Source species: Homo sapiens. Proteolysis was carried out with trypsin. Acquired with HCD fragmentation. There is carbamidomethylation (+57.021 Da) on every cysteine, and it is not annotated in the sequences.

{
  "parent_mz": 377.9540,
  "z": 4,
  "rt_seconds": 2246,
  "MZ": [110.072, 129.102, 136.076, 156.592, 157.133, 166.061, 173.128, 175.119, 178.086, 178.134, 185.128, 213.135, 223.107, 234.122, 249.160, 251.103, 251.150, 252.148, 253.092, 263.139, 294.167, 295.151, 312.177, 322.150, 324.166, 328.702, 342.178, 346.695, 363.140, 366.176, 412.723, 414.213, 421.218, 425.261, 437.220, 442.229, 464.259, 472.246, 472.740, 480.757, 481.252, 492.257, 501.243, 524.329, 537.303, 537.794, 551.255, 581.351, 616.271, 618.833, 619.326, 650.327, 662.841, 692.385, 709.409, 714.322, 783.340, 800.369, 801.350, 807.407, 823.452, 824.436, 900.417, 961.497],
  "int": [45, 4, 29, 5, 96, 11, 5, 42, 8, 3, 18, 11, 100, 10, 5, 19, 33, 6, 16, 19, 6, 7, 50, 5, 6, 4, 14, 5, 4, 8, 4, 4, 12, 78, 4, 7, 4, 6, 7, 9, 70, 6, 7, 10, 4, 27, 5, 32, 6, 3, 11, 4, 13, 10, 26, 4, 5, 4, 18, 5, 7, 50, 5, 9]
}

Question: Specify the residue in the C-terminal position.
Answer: That is arginine (R).

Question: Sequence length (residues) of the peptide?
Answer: The peptide is 13 residues long.

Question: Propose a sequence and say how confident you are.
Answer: ALSYLHN(+0.98)QGVIHR [good, 95%]

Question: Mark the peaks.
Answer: [(223.107, "internal SY-CO"), (157.133, "a2"), (425.261, "y3"), (481.252, "y8²⁺"), (824.436, "y7"), (312.177, "y2"), (110.072, "imm H"), (175.119, "y1"), (251.150, "internal LH"), (581.351, "y5"), (136.076, "imm Y"), (537.794, "y9²⁺"), (709.409, "y6"), (251.103, "internal SY"), (185.128, "b2"), (253.092, "internal HN(+0.98)"), (662.841, "y11²⁺"), (213.135, "y3²⁺"), (619.326, "y10²⁺"), (692.385, "y6-NH3"), (524.329, "y4"), (961.497, "y8"), (366.176, "internal LHN(+0.98)"), (501.243, "internal SYLH"), (295.151, "y2-NH3"), (472.740, "y8-NH3²⁺"), (442.229, "y11³⁺"), (294.167, "y2-H2O"), (807.407, "y7-NH3"), (156.592, "y2²⁺"), (346.695, "y6-NH3²⁺"), (414.213, "internal YLH"), (412.723, "y7²⁺")]

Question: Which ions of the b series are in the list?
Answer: b2.